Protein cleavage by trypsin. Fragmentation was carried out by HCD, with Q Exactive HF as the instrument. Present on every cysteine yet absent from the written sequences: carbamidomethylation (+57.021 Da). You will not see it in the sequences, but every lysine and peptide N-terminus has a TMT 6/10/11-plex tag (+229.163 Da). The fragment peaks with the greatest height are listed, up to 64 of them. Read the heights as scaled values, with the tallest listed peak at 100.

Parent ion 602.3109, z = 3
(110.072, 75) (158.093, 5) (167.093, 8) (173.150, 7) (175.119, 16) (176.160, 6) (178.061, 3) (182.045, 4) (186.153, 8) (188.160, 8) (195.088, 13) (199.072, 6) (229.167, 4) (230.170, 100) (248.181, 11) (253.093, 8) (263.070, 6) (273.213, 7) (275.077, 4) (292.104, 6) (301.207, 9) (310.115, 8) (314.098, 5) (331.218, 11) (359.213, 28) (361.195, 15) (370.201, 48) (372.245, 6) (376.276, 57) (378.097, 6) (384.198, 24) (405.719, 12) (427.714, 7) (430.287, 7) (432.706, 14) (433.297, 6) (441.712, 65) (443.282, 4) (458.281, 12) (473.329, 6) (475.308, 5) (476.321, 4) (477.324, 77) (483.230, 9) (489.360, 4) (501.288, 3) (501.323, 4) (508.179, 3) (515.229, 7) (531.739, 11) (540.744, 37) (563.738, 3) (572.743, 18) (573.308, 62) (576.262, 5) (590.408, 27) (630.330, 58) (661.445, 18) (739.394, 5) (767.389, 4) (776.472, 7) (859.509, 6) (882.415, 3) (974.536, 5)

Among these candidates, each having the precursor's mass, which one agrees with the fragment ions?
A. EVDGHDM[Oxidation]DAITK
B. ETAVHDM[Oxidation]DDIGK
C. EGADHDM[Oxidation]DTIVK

Candidate A: EVDGHDM[Oxidation]DAITK. The b and y ion matches total 15 for A, 3 for B and 2 for C.

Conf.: 99%
Assigned peaks: 376.276 y1; 477.324 y2; 590.408 y3; 661.445 y4; 776.472 y5; 359.213 b1; 458.281 b2; 573.308 b3; 630.330 b4; 767.389 b5; 384.198 b5 2+; 882.415 b6; 441.712 b6 2+; 515.229 b7 2+; 572.743 b8 2+; 859.509 y6-CH4SO; 974.536 y7-CH4SO; 432.706 b6-H2O 2+; 563.738 b8-H2O 2+; 331.218 a1; 430.287 a2; 739.394 a5; 167.093 int. GH-CO; 195.088 int. GH; 253.093 int. HD; 263.070 int. DM[Oxidation]; 310.115 int. DGH; 378.097 int. DM[Oxidation]D; 110.072 immonium H; 230.170 tag ion